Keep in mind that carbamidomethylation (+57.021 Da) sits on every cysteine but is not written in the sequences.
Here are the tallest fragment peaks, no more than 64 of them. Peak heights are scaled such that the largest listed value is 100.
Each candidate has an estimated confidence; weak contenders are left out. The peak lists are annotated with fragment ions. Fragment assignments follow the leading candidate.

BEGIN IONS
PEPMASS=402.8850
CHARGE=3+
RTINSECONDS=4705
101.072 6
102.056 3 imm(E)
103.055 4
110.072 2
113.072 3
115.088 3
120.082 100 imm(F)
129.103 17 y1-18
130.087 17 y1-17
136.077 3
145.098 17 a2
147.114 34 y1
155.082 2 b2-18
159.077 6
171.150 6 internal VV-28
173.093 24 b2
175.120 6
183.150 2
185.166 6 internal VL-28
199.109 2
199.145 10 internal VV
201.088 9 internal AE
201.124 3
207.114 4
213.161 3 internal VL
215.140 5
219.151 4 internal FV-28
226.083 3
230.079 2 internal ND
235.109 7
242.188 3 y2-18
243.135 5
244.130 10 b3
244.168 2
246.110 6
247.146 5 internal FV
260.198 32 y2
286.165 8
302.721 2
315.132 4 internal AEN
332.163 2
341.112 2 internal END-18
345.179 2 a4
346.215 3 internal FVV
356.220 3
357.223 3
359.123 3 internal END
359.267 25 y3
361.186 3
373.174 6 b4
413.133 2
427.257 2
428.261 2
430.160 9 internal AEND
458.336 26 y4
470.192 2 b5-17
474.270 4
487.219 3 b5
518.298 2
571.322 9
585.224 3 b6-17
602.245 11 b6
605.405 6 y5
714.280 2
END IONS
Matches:
- TAAENDFVVLK, secure
Formula: C54H87N13O18
Precursor error: +3.3 ppm
Explained intensity: 78%
Protein: Keratin, type II cytoskeletal 4 (KRT4, P19013)
Location: 235-245
Protein's organism: Homo sapiens
Precursor neutral mass: 1205.633 Da
Order not fixed by the main ion series: T1-A2

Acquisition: The sample is from Homo sapiens. Sample details: material: saliva; clinical group: healthy; fraction: 3. Proteins were digested with trypsin. Fragmentation was done with HCD.